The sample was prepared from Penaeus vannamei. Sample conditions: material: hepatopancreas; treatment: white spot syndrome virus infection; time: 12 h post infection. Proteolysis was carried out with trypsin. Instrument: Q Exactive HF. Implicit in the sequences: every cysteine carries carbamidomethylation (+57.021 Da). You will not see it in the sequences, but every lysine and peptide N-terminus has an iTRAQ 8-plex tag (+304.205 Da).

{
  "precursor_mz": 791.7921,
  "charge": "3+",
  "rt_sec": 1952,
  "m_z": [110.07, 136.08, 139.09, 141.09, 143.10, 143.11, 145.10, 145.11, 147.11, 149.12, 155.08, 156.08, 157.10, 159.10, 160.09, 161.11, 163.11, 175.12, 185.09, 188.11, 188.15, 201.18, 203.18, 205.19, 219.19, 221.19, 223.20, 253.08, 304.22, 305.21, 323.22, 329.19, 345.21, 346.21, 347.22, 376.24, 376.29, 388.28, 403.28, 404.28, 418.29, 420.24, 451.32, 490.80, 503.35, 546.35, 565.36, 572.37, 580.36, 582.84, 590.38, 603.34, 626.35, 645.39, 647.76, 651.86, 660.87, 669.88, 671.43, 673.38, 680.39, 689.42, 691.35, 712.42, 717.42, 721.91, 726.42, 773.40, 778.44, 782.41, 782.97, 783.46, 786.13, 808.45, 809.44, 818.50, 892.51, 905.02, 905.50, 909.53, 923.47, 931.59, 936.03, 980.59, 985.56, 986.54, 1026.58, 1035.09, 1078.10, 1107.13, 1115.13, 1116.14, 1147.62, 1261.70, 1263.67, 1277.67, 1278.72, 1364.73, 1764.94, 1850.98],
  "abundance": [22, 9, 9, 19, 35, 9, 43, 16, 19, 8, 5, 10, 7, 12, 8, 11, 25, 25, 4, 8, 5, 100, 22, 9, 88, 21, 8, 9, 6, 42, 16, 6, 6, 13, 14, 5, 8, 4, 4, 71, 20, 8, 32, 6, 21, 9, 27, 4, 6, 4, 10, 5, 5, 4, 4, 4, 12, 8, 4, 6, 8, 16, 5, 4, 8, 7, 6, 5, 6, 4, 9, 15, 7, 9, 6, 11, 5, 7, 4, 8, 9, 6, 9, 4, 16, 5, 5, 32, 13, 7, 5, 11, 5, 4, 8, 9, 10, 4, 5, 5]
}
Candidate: VVSVEISKDQDNK, probability 99%
Calculated monoisotopic mass: 2372.3679 Da; Share of listed intensity explained: 23%; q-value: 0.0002; From protein: Myelinprotein expression factor (C7M84_020322, A0A3R7LQP9); Protein positions: 121-133
Ions assigned: y1 (451.32), y2 (565.36), y3 (680.39), y4 (808.45), y5 (923.47), y7++ (721.91), y8++ (778.44), y10++ (892.51), y11++ (936.03), y12++ (985.56), b1 (404.28), b2 (503.35), b3 (590.38), b5 (818.50), b6 (931.59), b9++ (783.46), b11++ (905.02), y6-NH3++ (669.88), b3-H2O (572.37), b4-H2O (671.43), a1 (376.29), p-NH3+++ (786.13)